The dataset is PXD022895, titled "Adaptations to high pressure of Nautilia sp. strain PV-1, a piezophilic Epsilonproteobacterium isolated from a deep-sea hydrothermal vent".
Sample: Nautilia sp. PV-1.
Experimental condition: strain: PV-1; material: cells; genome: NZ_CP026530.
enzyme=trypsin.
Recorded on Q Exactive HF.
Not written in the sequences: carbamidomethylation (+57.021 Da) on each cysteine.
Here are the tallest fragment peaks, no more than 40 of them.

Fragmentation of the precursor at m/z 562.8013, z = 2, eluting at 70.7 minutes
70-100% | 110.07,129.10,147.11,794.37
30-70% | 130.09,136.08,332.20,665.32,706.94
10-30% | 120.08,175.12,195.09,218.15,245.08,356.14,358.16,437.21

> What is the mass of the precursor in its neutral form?
The value is 1123.588 Da, the product of (m/z − 1.00728) and 2.

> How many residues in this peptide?
Length: 10 residues.

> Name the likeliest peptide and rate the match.
HGEILDEIAK
Match probability: 99%

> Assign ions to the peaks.
110.07 imm. H | 129.10 y1-H2O | 130.09 y1-NH3 | 147.11 y1 | 195.09 b2 | 218.15 y2 | 245.08 internal DE | 358.16 internal LDE | 437.21 b4 | 665.32 b6 | 794.37 b7